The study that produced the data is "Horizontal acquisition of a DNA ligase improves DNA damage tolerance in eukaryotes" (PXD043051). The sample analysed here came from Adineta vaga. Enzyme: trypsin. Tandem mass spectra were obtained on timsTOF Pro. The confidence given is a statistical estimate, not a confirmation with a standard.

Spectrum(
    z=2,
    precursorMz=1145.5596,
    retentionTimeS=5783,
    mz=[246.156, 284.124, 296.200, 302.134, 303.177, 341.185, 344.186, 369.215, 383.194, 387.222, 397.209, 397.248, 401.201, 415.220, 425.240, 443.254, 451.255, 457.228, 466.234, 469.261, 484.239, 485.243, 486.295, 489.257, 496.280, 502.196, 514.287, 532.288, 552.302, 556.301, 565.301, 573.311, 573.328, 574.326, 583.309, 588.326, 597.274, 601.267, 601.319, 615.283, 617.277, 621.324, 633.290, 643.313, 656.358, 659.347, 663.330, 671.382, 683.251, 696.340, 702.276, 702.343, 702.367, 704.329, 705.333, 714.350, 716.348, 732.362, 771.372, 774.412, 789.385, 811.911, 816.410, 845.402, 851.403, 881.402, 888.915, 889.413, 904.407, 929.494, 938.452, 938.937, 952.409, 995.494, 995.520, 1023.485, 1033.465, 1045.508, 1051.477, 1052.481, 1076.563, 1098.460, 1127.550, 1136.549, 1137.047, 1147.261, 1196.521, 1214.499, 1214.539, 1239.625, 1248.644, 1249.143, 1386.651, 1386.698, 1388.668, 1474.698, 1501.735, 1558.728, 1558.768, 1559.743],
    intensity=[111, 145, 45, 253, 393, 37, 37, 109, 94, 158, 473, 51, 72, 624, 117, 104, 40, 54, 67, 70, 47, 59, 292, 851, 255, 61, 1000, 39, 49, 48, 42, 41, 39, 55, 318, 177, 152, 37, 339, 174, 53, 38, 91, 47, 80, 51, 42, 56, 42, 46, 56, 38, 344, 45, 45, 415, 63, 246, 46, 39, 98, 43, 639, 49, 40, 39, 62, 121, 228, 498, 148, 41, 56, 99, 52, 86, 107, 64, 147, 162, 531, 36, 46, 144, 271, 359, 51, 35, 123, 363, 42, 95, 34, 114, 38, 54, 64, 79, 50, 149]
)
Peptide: AETLVSMGDFYFLNNVWGAR, probability 99%
Modifications: none | Chemical formula: C105H152N26O30S | Precursor error: +6.9 ppm | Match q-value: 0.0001 | Measured neutral mass: 2289.105 Da | Order not shown by the fragments: A1-E2, A19-R20
Fragment annotation: 246.156 (y2); 284.124 (b3-18); 302.134 (b3); 303.177 (y3); 387.222 (a4); 397.209 (b4-18); 415.220 (b4); 486.295 (a5); 489.257 (y4); 496.280 (b5-18); 514.287 (b5); 573.328 (a6); 583.309 (b6-18); 588.326 (y5); 601.319 (b6); 702.367 (y6); 714.350 (b7-18); 732.362 (b7); 771.372 (b8-18); 789.385 (b8); 816.410 (y7); 845.402 (y14(2+)); 888.915 (y15(2+)); 889.413 (y15(2+) iso1); 904.407 (b9); 929.494 (y8); 938.452 (y16(2+)); 1023.485 (a10); 1033.465 (b10-18); 1045.508 (y18(2+)); 1051.477 (b10); 1052.481 (b10 iso1); 1076.563 (y9); 1136.549 (precursor-18(2+)); 1137.047 (precursor-17(2+)); 1196.521 (b11-18); 1214.539 (b11); 1239.625 (y10); 1386.698 (y11); 1474.698 (b13); 1501.735 (y12)